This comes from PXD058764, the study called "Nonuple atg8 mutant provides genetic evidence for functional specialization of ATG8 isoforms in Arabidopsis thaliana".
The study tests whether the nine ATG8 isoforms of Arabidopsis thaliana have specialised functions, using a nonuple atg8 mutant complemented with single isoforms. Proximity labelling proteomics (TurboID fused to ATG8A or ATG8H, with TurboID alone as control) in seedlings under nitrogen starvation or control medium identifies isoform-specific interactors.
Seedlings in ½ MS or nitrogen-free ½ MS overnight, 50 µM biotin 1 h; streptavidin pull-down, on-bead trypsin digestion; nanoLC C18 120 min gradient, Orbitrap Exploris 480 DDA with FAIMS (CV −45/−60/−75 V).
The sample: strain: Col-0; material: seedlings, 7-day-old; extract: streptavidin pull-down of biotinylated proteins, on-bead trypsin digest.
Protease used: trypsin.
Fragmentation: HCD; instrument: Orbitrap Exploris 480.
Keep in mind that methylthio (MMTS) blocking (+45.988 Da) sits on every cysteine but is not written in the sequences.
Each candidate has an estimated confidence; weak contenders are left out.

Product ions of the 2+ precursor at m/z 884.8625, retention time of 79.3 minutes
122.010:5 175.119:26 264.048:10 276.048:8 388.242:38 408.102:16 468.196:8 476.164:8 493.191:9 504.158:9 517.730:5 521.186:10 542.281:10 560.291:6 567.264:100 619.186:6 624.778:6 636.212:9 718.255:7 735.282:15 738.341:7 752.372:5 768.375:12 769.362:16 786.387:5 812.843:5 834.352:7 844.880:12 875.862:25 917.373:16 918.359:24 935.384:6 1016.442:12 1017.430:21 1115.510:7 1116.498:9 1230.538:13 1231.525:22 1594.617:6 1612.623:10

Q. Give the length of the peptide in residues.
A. 16 amino acid residues.

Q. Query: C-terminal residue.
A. Arginine, R.

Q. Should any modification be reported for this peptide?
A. No modification to report.

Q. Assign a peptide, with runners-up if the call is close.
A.
#1 GSCNIDVVCPEGDGRR - 99%

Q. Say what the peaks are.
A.
175.119	y1+
264.048	internal CN
276.048	b3-H2O+
388.242	y3+
408.102	b4+
468.196	y8++
493.191	a5+
504.158	b5-NH3+
517.730	y9++
521.186	b5+
542.281	y5-H2O+
560.291	y5+
567.264	y10++
619.186	b6-NH3+
624.778	y11++
636.212	b6+
718.255	b7-NH3+
735.282	b7+
738.341	y13++
768.375	y7-H2O+
769.362	y7-NH3+
786.387	y7+
812.843	y14++
834.352	b8+
875.862	precursor-H2O++
917.373	y8-H2O+
918.359	y8-NH3+
935.384	y8+
1016.442	y9-H2O+
1017.430	y9-NH3+
1115.510	y10-H2O+
1116.498	y10-NH3+
1230.538	y11-H2O+
1231.525	y11-NH3+
1594.617	b15+

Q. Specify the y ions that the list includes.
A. y1, y3, y5, y7, y8, y9, y10, y11, y13 and y14.

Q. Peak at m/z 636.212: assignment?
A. m/z 636.212, ion b6+, the first 6 residues (GSCNID), charge 1+.

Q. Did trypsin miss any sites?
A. Yes; the enzyme missed 1, after R15.

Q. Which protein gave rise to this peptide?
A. Protease 1 (P15636, Achromobacter lyticus), residues 209 to 224.